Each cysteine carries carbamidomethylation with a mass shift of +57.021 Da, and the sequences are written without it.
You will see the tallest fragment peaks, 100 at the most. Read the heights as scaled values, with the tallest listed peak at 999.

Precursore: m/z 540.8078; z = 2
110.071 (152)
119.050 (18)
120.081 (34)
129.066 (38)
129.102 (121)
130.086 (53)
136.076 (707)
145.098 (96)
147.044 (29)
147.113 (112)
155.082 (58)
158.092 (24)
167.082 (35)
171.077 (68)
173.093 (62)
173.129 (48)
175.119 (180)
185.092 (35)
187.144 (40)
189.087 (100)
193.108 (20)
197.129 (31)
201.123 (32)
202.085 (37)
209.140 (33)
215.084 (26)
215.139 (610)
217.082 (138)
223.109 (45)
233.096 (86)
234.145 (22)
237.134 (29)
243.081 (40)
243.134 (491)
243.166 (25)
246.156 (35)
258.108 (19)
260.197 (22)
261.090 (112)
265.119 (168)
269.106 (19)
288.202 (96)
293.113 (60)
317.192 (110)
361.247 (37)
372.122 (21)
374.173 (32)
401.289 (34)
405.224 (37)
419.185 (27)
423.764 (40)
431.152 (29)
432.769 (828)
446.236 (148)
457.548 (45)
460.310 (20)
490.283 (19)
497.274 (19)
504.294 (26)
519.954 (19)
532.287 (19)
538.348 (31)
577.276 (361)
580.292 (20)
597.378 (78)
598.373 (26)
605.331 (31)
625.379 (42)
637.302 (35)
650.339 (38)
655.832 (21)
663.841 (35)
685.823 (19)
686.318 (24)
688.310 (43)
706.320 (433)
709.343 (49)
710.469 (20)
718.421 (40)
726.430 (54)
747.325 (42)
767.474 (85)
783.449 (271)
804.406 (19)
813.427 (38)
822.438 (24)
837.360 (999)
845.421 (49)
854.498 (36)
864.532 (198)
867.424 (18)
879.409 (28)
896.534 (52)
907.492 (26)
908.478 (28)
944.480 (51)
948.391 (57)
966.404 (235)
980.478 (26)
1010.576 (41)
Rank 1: TDPGIHVTLK
Assignment confidence: firm
Modified residues: none
Monoisotopic mass: 1079.5975 Da
Mass error: +3.3 ppm
Taxon: Mus musculus
Observed mass: 1079.601 Da
Order not fixed by the main ion series: G4-I5
Assignments:
- 147.11: y1
- 260.20: y2
- 361.25: y3
- 460.31: y4
- 597.38: y5
- 767.47: y7
- 864.53: y8
- 432.77: y8(2+)
- 490.28: y9(2+)
- 217.08: b2
- 129.10: y1-H2O
- 130.09: y1-NH3
- 423.76: y8-H2O(2+)
- 189.09: a2
- 532.29: precursor-NH3(2+)
- 405.22: internal-PGIH
- 504.29: internal-PGIHV
- 110.07: immonium H
Likely co-fragmented peptide: LEMEMEAAR, 2+, precursor 540.25. Ions: y1 175.12, b2 243.13, y2 246.16, y3 317.19, b3 374.17, y4 446.24, y5 577.28, y6 706.32, y7 837.36, y8 966.40

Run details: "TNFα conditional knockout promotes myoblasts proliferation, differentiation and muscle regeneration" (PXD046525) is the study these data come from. The sample material stems from Mus musculus. The sample: material: primary myoblasts; genotype: floxed control (Tnf flox); time: 2 days differentiation; extract: nuclear protein fraction. Proteolysis: trypsin. For these measurements the instrument was Orbitrap Exploris 480 and fragmentation was done by HCD.